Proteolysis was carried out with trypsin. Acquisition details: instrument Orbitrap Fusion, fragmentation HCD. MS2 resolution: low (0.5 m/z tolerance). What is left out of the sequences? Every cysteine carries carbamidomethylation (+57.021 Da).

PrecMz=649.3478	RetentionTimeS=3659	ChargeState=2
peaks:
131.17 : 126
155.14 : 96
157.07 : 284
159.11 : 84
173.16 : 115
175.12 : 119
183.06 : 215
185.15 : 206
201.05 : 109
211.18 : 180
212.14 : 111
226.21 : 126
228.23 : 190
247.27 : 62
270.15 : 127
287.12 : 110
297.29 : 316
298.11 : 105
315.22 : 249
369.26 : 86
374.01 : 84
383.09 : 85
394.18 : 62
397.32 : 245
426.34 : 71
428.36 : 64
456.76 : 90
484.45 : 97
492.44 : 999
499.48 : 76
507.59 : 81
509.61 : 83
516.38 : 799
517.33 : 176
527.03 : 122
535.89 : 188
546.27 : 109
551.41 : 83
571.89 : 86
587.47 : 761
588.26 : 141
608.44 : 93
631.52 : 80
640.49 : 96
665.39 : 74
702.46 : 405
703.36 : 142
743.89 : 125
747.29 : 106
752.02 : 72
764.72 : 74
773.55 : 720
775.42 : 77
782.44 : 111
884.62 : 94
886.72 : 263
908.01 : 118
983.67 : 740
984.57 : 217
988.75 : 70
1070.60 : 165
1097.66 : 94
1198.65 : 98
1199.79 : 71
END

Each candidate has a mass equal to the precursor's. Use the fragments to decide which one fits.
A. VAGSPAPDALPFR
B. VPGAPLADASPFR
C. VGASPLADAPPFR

Option C.

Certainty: very strong, 99%
Fragment ions: {"y1 +R": 175.12, "y4 +PPF": 516.38, "y5 +A": 587.47, "y6 +D": 702.46, "y7 +A": 773.55, "y8 +L": 886.72, "y9 +P": 983.67, "y9 2+": 492.44, "y10 +S": 1070.60, "y10 2+": 535.89, "y12 +GA": 1198.65, "b2 +VG": 157.07, "b3 +A": 228.23, "b4 +S": 315.22, "b9": 782.44, "y4-NH3": 499.48, "b4-H2O": 297.29, "b5-H2O": 394.18, "b9-H2O": 764.72, "a4": 287.12, "p-H2O 2+": 640.49, "y4 isotope": 517.33, "y6 isotope": 703.36, "y9 isotope": 984.57, "y12 isotope": 1199.79}